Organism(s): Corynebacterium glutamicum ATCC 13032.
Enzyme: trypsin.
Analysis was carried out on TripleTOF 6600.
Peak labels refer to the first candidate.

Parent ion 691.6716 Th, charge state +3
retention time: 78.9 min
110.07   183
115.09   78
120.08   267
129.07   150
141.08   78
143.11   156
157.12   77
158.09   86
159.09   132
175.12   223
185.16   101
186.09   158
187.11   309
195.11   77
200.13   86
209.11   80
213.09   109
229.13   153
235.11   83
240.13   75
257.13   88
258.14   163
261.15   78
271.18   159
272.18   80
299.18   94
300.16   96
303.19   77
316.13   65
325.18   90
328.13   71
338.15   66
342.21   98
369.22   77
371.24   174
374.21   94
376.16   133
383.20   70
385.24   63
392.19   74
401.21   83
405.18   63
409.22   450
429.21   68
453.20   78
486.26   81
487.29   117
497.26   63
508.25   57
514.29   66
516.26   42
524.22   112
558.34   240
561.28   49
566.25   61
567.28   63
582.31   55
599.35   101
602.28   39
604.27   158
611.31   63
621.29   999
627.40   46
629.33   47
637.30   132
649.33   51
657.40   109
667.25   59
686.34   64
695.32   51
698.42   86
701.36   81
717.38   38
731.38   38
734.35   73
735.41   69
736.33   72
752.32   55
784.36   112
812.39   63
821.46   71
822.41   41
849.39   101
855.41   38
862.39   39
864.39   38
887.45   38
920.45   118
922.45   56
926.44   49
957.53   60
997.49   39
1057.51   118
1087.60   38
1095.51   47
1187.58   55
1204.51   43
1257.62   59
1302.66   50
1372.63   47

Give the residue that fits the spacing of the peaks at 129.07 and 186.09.
Gap: 57.02 | Match: glycine (G) | Residue mass: 57.02

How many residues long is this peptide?
20 residues in total.

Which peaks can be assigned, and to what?
  175.12 y1 +R
  409.22 y3 +YA
  621.29 y5 +PD
  736.33 y6 +D
  920.45 y8 +AL
  1057.51 y9 +H
  1372.63 y12 +DAE
  129.07 b2 +AG
  186.09 b3 +G
  887.45 b10
  229.13 y2-17
  392.19 y3-17
  604.27 y5-17
  734.35 y13-18^2
  158.09 a3
  338.15 int(AEH)
  110.07 imm(H)
  120.08 imm(F)

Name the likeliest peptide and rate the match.
AGGIAAFIDAEHALDPDYAR
Probability: 99%
Runners-up: none found

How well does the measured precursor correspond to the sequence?
Calculated m/z: 691.6727; error: -1.6 ppm.

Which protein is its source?
Protein RecA (recA, P42442), residues 98 to 117.